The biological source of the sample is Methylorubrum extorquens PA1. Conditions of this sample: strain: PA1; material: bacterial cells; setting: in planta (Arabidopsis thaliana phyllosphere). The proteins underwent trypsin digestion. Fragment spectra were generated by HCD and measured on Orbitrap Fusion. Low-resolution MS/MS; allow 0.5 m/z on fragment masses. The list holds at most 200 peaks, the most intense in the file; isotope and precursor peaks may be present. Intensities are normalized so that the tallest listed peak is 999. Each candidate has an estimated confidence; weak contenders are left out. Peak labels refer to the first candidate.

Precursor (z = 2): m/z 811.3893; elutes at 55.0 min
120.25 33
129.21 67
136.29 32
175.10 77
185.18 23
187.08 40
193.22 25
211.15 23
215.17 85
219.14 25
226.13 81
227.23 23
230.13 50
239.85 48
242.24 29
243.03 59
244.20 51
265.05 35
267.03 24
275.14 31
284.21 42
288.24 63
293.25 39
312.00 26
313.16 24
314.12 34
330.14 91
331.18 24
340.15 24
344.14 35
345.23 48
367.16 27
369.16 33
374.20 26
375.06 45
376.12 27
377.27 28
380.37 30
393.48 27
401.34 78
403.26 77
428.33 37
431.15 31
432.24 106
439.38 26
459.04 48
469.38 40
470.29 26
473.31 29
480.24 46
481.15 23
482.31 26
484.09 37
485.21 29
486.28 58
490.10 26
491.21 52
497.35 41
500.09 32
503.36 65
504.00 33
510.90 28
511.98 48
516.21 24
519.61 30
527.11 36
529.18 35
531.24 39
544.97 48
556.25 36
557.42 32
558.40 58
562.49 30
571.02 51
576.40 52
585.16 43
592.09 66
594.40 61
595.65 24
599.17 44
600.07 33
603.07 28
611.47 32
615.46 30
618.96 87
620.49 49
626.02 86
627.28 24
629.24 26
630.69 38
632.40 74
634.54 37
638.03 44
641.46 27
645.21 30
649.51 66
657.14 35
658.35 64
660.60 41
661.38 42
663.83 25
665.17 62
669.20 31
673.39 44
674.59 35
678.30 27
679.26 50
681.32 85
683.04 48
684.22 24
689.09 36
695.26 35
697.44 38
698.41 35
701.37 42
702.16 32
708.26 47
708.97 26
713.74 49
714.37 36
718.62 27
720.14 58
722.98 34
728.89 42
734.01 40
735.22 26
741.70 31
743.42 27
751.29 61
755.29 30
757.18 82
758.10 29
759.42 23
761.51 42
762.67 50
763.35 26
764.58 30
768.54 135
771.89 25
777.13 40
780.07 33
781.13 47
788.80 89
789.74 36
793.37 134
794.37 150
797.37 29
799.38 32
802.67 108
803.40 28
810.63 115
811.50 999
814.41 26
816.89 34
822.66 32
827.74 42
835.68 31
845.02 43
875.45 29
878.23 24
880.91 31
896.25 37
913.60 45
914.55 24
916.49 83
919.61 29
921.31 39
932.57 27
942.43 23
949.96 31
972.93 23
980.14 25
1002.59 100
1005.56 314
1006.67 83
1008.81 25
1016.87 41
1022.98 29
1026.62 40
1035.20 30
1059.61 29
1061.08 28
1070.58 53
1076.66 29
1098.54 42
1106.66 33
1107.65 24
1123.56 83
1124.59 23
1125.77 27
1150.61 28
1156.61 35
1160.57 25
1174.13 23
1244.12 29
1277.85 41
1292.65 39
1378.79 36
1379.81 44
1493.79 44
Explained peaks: y1 175.10 | a2 215.17 | b3 330.14 | y3-NH3 344.14 | b4-H2O 369.16 | y4 432.24 | b5 516.21 | y5 531.24 | y6 632.40 | b7 714.37 | y7-H2O 743.42 | parent-H2O(2+) 802.67 | y9 1005.56 | y9 M+1 1006.67 | y10 1106.66 | y10 M+1 1107.65 | y12 1292.65
Peptide: IESGETPFETVAADR (0.99)
Modified residues: none | Formula: C69H108N18O27 | Calculated mass: 1620.7631 Da | Error: +0.6 ppm | Explained intensity: 13% | Bond coverage: 8 of 14 | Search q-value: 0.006 | Neutral mass: 1620.764 Da | Order taken from the database: I1-S3, G4-E5, F8-E9, A12-D14